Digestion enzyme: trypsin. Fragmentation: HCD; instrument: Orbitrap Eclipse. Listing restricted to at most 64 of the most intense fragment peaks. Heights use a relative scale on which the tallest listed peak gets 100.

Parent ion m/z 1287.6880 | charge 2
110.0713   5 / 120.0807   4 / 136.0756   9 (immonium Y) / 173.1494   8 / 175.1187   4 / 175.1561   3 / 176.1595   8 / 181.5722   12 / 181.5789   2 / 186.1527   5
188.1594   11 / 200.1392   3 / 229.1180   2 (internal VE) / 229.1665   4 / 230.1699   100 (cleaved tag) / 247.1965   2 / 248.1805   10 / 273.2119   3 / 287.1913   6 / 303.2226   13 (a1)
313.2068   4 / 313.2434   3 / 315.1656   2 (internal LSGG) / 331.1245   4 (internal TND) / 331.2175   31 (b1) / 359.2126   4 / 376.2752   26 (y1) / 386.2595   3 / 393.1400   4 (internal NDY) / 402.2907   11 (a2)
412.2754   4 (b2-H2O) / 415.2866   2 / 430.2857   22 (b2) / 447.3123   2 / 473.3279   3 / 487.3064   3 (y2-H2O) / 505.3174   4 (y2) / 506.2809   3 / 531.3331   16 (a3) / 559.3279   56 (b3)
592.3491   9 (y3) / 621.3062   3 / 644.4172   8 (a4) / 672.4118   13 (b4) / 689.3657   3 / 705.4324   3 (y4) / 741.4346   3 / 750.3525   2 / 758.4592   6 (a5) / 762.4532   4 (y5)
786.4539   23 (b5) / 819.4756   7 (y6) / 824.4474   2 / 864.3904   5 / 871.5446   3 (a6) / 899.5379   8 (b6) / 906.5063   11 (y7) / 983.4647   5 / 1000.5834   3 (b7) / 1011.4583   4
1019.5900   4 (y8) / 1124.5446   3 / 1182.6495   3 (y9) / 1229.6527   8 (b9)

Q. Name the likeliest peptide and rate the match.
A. (+229.16)-TVEINLTNDYYLSGGLSEK(+229.16)
Est. probability: 99%

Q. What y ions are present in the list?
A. y1, y2, y3, y4, y5, y6, y7, y8 and y9.

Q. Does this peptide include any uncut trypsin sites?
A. Missed sites: 0.